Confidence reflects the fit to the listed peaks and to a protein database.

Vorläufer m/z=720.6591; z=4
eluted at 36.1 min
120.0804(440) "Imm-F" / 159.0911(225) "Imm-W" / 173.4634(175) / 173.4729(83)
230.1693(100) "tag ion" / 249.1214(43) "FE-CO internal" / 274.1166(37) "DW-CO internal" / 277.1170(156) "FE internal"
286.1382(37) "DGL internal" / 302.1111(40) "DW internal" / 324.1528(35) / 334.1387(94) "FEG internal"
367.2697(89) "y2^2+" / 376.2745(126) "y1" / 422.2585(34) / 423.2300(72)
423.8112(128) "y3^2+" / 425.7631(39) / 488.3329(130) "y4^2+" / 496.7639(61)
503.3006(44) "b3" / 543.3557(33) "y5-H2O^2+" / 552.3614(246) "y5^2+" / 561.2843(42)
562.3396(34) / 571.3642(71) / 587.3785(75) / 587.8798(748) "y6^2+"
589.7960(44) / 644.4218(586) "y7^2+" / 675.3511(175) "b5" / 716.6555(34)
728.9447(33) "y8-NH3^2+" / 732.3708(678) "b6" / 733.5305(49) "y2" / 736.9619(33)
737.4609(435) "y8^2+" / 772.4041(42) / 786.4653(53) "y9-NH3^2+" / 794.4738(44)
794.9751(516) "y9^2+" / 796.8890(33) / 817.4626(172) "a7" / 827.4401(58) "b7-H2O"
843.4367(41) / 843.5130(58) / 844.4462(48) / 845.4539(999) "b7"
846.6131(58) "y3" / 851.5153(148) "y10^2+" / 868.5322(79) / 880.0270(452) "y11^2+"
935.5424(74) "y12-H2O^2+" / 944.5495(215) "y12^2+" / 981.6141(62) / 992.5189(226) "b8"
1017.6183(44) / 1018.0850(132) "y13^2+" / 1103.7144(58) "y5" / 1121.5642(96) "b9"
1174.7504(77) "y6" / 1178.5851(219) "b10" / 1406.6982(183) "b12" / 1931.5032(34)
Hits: {"[+229.1629]-ATTGDGLFEGLDWLAQEIK[+229.1629]K[+229.1629]": "99%"}
Modifications: a TMT 6/10/11-plex tag on the N-terminus, a TMT 6/10/11-plex tag on K19 and a TMT 6/10/11-plex tag on K20; Formula: C123[13C]12H214N27[15N]3O38; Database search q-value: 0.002; From protein: ADP-ribosylation factor (CTHT_0058060, G0SCQ5); Residues: 163-182; Cleavage: one end was not made by the enzyme

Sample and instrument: Sample source (organism): Thermochaetoides thermophila. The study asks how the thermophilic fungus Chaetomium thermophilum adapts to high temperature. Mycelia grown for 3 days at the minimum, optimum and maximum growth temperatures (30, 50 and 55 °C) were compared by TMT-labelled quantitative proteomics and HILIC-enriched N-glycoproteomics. Sample conditions: strain: CGMCC 3.17990; material: mycelium; medium: CCM medium; time: 3 days growth; temperature: 30, 50 and 55 °C mixed in one TMT set; fraction: 9. Digestion was done with trypsin. These are HCD spectra acquired on Q Exactive Plus.